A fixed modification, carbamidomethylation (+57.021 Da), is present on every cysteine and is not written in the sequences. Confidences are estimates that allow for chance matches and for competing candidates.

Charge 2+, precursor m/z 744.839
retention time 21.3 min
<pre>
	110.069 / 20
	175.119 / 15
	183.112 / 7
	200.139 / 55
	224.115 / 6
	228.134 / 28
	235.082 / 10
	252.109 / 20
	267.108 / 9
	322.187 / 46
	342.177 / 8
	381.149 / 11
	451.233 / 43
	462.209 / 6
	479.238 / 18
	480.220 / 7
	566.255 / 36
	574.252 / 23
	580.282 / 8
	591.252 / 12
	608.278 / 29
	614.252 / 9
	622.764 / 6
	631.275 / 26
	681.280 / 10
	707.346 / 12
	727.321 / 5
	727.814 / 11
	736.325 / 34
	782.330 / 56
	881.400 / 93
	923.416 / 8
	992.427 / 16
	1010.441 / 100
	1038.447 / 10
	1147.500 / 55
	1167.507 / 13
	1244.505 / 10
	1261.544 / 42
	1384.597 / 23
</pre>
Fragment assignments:
| m/z | ion |
|---|---|
| 175.12 | y(1) +R |
| 322.19 | y(2) +F |
| 451.23 | y(3) +E |
| 566.26 | y(4) +D |
| 681.28 | y(5) +D |
| 782.33 | y(6) +T |
| 881.40 | y(7) +V |
| 1010.44 | y(8) +E |
| 1147.50 | y(9) +H |
| 574.25 | y(9) 2+ |
| 1261.54 | y(10) +N |
| 631.28 | y(10) 2+ |
| 228.13 | b(2) +NI |
| 342.18 | b(3) +N |
| 479.24 | b(4) +H |
| 608.28 | b(5) +E |
| 707.35 | b(6) +V |
| 923.42 | b(8) +TD |
| 462.21 | b(8) 2+ |
| 1038.45 | b(9) +D |
| 992.43 | y(8)-H2O |
| 1244.51 | y(10)-NH3 |
| 622.76 | y(10)-NH3 2+ |
| 591.25 | b(5)-NH3 |
| 200.14 | a(2) |
| 580.28 | a(5) |
| 736.33 | prec-NH3 2+ |
| 224.12 | internal-NH-CO |
| 252.11 | internal-NH |
| 267.11 | internal-HE |
| 381.15 | internal-NHE |
| 480.22 | internal-NHEV |
Best match: NINHEVTDDEFR
Estimated probability: 0.99
Monoisotopic mass: 1487.6641 Da | Share of listed intensity explained: 90% | Protein match: Polyadenylate-binding protein (SMACR_03445, A0A8S8ZXM2) | Location: 248-259 | Species: Sordaria macrospora | Observed mass: 1487.663 Da

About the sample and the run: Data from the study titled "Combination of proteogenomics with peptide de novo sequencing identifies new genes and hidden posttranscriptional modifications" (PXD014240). Sampled organism(s): Sordaria macrospora. The sample: strain: R19027 (wild type); genotype: wild type; genome: PRJNA391581; material: mycelium; time: 7 days; medium: BMM liquid medium; method: trypsin digestion, pH 8. The peptides come from proteins digested with trypsin.